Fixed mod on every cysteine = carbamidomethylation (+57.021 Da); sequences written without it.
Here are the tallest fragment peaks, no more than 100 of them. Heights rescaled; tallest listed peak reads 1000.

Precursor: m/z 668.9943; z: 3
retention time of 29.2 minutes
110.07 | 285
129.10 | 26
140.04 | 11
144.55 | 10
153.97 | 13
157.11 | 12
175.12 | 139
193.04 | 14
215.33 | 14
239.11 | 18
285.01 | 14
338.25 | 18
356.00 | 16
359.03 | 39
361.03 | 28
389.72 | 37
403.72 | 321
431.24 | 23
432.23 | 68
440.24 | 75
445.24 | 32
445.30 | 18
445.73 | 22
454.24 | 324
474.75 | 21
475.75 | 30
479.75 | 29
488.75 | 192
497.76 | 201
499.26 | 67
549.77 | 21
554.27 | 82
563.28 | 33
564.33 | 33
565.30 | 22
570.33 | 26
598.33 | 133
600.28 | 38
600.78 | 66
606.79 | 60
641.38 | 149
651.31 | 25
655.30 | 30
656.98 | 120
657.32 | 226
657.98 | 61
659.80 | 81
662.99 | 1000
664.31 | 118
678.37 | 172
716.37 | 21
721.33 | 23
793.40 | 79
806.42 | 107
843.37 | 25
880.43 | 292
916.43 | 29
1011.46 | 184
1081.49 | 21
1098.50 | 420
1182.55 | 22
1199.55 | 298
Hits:
* RAPSSVAHTSMSDNGGFKR	99%
PTMs: none; Precursor mass error: +0.8 ppm; Bonds covered: 10 of 18; Observed mass: 2003.961 Da
Annotated peaks:
- 175.12: y1+
- 564.33: y5+
- 678.37: y6+
- 793.40: y7+
- 880.43: y8+
- 1011.46: y9+
- 1098.50: y10+
- 1199.55: y11+
- 600.28: y11++
- 499.26: b5+
- 598.33: b6+
- 806.42: b8+
- 403.72: b8++
- 454.24: b9++
- 497.76: b10++
- 563.28: b11++
- 606.79: b12++
- 664.31: b13++
- 721.33: b14++
- 157.11: y1-H2O+
- 659.80: y12-H2O++
- 916.43: y18-NH3++
- 445.24: b9-H2O++
- 445.73: b9-NH3++
- 488.75: b10-H2O++
- 554.27: b11-H2O++
- 655.30: b13-H2O++
- 843.37: b17-NH3++
- 570.33: a6+
- 662.99: precursor-H2O+++
- 239.11: internal HT
- 110.07: H immonium

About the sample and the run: The sample was taken from Homo sapiens. Digestion protease: trypsin. Peptide fragmentation: HCD.